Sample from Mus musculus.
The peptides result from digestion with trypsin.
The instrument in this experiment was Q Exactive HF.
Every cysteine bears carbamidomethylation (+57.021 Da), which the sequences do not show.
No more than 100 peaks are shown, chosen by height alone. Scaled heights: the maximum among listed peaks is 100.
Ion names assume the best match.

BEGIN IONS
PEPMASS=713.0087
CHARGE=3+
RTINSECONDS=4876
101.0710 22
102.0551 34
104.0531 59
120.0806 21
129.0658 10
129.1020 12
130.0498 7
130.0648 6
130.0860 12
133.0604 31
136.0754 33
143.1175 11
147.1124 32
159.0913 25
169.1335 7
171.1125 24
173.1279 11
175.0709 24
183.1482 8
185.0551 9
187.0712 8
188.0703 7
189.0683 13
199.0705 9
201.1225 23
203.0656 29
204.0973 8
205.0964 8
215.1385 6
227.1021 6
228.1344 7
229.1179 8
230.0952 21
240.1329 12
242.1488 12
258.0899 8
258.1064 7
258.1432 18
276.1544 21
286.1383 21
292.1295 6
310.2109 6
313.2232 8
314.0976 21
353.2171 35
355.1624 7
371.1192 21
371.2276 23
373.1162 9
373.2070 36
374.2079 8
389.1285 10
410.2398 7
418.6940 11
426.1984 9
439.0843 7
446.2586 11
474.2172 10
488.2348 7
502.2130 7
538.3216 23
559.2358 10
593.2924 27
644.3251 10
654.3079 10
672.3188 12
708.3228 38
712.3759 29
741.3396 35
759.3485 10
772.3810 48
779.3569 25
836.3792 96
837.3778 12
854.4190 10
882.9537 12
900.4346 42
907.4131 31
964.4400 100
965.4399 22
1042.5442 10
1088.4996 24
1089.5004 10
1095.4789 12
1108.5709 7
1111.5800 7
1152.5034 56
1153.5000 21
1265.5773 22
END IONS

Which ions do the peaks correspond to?
y1 +K (147.11), y2 +E (276.15), y4 +GL (446.26), y5 +M(ox) (593.29), y6 +D (708.32), y7 +A (779.36), y8 +G (836.38), y8^2+ (418.69), y9 +A (907.41), y10 +G (964.44), y11 +M (1095.48), y12 +G (1152.50), y13 +I (1265.58), b2 +DS (203.07), b4 +EG (389.13), b5 +L (502.21), b6 +G (559.24), b7 +I (672.32), b8 +S (759.35), b11 +IIG (1042.54), y1-H2O (129.10), y1-NH3 (130.09), y2-H2O (258.14), y3-H2O (371.23), y8-CH4SO (772.38), y10-CH4SO (900.43), y12-CH4SO (1088.50), b2-H2O (185.06), b3-H2O (314.10), b4-H2O (371.12), b7-H2O (654.31), b8-H2O (741.34), b9-H2O (854.42), a2 (175.07), a5 (474.22), a7 (644.33), int(GA-CO) (101.07), int(GA) (129.07), int(GL-CO) (143.12), int(GL) (171.11), int(IS-CO) (173.13), int(EG) (187.07), int(GM) (189.07), int(IS) (201.12), int(GLG) (228.13), Imm-E (102.06), Imm-M (104.05), y8 isotope (837.38), y10 isotope (965.44), y12-CH4SO isotope (1089.50), y12 isotope (1153.50)

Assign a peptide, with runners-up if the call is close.
DSEGLGISIIGMGAGADM(ox)GLEK (99%)

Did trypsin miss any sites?
There are none.

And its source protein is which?
Neurabin-2 (Ppp1r9b, Q6R891), residues 502 to 523.

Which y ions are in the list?
y1, y2, y4, y5, y6, y7, y8, y9, y10, y11, y12 and y13.